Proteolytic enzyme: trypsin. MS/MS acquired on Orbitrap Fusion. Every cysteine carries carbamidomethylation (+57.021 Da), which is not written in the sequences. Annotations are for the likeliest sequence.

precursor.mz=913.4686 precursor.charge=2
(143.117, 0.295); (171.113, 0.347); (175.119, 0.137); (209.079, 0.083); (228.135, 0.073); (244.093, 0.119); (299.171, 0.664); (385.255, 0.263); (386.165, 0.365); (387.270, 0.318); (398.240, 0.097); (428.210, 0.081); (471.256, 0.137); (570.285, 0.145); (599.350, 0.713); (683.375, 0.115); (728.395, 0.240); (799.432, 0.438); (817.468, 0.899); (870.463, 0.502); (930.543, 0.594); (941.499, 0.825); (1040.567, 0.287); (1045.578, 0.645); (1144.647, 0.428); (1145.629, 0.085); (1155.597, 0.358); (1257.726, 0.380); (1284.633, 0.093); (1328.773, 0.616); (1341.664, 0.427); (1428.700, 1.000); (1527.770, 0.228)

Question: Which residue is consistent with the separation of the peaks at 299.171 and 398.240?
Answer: The gap is 99.069, which matches valine (V), residue mass 99.068.

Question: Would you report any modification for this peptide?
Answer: None to report.

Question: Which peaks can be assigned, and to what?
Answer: 1428.70 is y14; 941.50 is y9; 599.35 is y5; 299.17 is b3; 870.46 is y8; 799.43 is y7; 1341.66 is y13; 1155.60 is y11; 171.11 is b2; 387.27 is y3; 143.12 is a2; 1040.57 is y10; 728.40 is y6; 1527.77 is y15; 471.26 is y9++; 175.12 is y1; 398.24 is b4; 1284.63 is y12; 228.14 is int QV

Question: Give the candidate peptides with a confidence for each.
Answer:
1. GLQVSGEDVAAAEPDVLR | 0.99

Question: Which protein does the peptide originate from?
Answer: Glutamyl-tRNA reductase binding protein (GluTRBP, E9N731), residues 173 to 190.

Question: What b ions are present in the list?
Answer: b2, b3 and b4.